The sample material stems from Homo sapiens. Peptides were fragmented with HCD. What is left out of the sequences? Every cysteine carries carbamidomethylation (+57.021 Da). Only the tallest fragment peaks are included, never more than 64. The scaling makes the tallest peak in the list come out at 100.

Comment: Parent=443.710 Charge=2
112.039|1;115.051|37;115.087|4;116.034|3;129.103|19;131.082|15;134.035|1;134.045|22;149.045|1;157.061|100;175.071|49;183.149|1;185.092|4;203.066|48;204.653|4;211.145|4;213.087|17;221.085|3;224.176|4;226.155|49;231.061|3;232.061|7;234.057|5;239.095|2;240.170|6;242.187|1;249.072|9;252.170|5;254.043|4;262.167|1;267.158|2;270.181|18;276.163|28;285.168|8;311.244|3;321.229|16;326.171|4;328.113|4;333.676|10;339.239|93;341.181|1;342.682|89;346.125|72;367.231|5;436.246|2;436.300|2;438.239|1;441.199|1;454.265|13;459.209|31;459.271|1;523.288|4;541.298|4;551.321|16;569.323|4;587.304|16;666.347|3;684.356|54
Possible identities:
- SDPKLPDD (confidence 0.99)
PTMs: none | Calculated mass: 885.4080 Da | Source protein: ADP-ribosylation factor-binding protein GGA1 (GGA1, Q9UJY5) | Precursor neutral mass: 885.405 Da
Peaks accounted for: 339.239 = int(PKL) | 342.682 = y6++ | 346.125 = y3 | 684.356 = y6 | 226.155 = int(PK) | 175.071 = a2 | 203.066 = b2 | 459.209 = y4 | 134.045 = y1 | 213.087 = int(DP) | 587.304 = y5 | 551.321 = int(PKLPD) | 454.265 = int(DPKL) | 333.676 = y6-H2O++ | 249.072 = y2 | 185.092 = int(DP-CO) | 328.113 = y3-H2O | 326.171 = int(LPD) | 541.298 = b5 | 523.288 = b5-H2O | 211.145 = int(LP) | 231.061 = y2-H2O | 666.347 = y6-H2O | 116.034 = y1-H2O | 441.199 = y4-H2O | 242.187 = int(KL) | 183.149 = int(LP-CO) | 341.181 = int(DPK)